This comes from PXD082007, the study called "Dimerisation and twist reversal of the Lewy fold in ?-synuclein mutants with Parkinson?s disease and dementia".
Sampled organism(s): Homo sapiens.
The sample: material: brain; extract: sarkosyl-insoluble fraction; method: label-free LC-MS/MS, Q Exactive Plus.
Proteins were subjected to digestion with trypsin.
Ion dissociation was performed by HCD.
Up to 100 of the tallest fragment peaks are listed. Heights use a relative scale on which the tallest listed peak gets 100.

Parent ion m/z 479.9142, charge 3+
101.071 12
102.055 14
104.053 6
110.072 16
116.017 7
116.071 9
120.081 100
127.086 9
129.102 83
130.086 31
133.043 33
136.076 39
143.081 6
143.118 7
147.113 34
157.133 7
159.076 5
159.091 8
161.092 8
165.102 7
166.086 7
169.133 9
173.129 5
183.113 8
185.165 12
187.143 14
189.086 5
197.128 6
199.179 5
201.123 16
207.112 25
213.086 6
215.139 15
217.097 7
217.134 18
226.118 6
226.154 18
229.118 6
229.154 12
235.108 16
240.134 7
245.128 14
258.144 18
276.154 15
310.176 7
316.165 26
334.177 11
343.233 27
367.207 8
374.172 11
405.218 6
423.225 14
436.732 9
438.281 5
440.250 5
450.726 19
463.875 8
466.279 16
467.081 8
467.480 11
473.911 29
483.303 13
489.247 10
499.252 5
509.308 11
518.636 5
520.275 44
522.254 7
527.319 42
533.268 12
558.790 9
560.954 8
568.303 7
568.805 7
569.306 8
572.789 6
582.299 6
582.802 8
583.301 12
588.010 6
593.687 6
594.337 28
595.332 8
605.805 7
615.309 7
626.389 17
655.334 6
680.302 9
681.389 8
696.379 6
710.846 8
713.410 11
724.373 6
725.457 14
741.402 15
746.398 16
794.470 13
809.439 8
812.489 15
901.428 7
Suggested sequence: QVRVQFC[Carbamidomethyl]PFEK
Probability: 99%
Modified residues: carbamidomethylation on C7
Precursor error: -1.9 ppm
Bond coverage: 8 of 10
Source protein: Large ribosomal subunit protein mL53 (MRPL53, Q96EL3)
Peak annotations:
* 101.071 = a1
* 102.055 = imm. E
* 120.081 = imm. F
* 129.102 = y1-H2O
* 130.086 = y1-NH3
* 133.043 = imm. C(cam)
* 147.113 = y1
* 258.144 = y2-H2O
* 276.154 = y2
* 367.207 = b3-NH3
* 374.172 = internal PFE
* 423.225 = y3
* 450.726 = b7-H2O²⁺
* 466.279 = b4-NH3
* 473.911 = prec-H2O³⁺
* 483.303 = b4
* 499.252 = b8-H2O²⁺
* 520.275 = y4
* 572.789 = b9-H2O²⁺
* 594.337 = b5-NH3
* 605.805 = y9²⁺
* 655.334 = y10²⁺
* 680.302 = y5
* 741.402 = b6-NH3
* 901.428 = b7-NH3